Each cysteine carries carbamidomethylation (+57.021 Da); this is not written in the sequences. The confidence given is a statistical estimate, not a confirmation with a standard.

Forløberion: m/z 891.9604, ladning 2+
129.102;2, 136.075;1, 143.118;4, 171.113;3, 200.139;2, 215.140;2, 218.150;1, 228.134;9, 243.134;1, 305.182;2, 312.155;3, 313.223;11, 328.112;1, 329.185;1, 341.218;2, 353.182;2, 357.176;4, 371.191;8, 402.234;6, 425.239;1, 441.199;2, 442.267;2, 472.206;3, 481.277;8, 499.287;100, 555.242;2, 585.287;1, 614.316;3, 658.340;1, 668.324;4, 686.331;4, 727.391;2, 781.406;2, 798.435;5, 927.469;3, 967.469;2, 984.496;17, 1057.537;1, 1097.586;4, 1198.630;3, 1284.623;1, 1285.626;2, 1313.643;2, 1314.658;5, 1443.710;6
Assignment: IGGIEDTLGEALDPPSAK - near certain
PTMs: none; Elemental formula: C77H127N19O29; Share of listed intensity explained: 89%; Backbone bonds with an ion: 15 of 17; Order not fixed by the main ion series: I1-G2, A17-K18
Fragment assignments:
y1-H2O	129.102
a2	143.118
b2	171.113
a3	200.139
internal-TL	215.140
y2	218.150
b3	228.134
internal-IE	243.134
y3	305.182
a4	313.223
b4	341.218
internal-PPSA	353.182
internal-GGIE	357.176
internal-LGEA	371.191
y4	402.234
y5-H2O	481.277
y5	499.287
b6	585.287
y6	614.316
a7	658.340
b7-H2O	668.324
b7	686.331
y7	727.391
b8-H2O	781.406
y8	798.435
y9	927.469
b10-H2O	967.469
y10	984.496
y11	1097.586
y12	1198.630
b13	1284.623
b13 M+1	1285.626
y13	1313.643

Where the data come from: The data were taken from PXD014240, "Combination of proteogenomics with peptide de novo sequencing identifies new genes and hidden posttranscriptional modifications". The sample was obtained from Sordaria macrospora. The protease here was trypsin.